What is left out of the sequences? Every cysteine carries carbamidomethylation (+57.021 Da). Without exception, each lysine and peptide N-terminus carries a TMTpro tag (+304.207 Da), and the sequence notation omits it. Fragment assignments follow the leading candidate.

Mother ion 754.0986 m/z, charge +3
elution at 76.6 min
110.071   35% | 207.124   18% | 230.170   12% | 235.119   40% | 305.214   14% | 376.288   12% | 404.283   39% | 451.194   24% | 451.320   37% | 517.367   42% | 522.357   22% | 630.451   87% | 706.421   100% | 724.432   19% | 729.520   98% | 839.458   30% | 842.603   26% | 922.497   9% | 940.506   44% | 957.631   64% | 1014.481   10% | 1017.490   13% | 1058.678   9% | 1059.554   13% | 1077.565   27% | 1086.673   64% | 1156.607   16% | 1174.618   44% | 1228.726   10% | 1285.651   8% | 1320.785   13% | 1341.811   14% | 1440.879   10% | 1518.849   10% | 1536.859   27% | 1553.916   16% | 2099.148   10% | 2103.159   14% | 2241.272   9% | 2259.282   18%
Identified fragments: immonium H (110.071), int. PH-CO (207.124), int. PH (235.119), tag ion (305.214), a1 (376.288), b1 (404.283), int. PHTD (451.194), y1 (451.320), b2 (517.367), y2 (522.357), b3 (630.451), y3-H2O (706.421), y3 (724.432), b4 (729.520), y4 (839.458), b5 (842.603), y5-H2O (922.497), y5 (940.506), b6 (957.631), a7 (1058.678), y6-H2O (1059.554), y6 (1077.565), b7 (1086.673), y7-H2O (1156.607), y7 (1174.618), y8-H2O (1285.651), b9 (1320.785), b11-H2O (1518.849), b11 (1536.859)
Proposed peptide: VLLVIDEPHTDW(ox)AK
P(correct): 90%
Formula: C92[13C]14H168N20[15N]4O29 | Theoretical neutral mass: 2259.2760 Da | Mass error: -0.9 ppm | Cleavages seen: 13 of 13 | Source protein: Synapsin-1 (Syn1, P09951) | Protein's organism: Rattus norvegicus | Neutral mass: 2259.274 Da

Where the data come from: The sample is from Rattus norvegicus. The sample: material: hippocampus; time: aged (70 weeks old at start); tmt mix: ethanol gavage and water gavage rats; fraction: 6. Digestion: trypsin. Which instrument? Q Exactive HF.